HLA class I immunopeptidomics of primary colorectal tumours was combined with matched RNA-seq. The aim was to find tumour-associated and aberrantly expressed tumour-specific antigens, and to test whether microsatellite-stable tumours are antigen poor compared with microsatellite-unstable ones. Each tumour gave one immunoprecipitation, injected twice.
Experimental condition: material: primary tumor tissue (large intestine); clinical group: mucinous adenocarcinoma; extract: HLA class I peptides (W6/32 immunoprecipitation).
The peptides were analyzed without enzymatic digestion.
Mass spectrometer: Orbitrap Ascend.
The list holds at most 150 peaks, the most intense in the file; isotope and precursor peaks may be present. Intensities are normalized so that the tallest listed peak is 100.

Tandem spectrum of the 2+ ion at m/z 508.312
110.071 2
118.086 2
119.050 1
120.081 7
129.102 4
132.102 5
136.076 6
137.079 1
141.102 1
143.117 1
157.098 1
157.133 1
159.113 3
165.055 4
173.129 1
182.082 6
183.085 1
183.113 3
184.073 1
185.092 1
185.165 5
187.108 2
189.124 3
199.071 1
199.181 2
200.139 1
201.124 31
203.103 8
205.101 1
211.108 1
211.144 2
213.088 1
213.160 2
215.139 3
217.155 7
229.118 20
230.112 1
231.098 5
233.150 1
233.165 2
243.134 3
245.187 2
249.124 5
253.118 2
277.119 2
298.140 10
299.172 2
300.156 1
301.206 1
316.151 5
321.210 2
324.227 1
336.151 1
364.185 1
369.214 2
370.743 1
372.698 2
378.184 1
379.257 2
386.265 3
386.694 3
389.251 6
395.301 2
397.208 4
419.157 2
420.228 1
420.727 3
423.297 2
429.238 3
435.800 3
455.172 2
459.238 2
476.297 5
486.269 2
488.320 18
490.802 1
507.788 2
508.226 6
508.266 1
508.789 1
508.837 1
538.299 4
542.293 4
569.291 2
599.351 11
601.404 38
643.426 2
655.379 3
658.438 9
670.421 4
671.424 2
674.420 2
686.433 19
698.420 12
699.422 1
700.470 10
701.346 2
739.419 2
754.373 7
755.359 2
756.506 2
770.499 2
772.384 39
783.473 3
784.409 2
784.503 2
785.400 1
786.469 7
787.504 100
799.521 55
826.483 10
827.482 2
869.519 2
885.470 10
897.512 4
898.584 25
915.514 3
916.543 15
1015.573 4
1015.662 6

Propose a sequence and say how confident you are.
{"VESVLVRTI": 0.99}

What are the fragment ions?
y1 132.102, y2 233.150, y3 389.251, y4 488.320, y5 601.404, y5(2+) 301.206, y6 700.470, y7 787.504, y8 916.543, b2 229.118, b3 316.151, b7 783.473, y2-H2O 215.139, b2-H2O 211.108, b3-H2O 298.140, b4-H2O 397.208, a2 201.124, int. SV-CO 159.113, int. VL-CO 185.165, int. SV 187.108, int. VL 213.160

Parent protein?
Target of Myb1 membrane trafficking protein (TOM1, O60784), residues 95 to 103.

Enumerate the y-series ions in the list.
y1, y2, y3, y4, y5, y6, y7 and y8.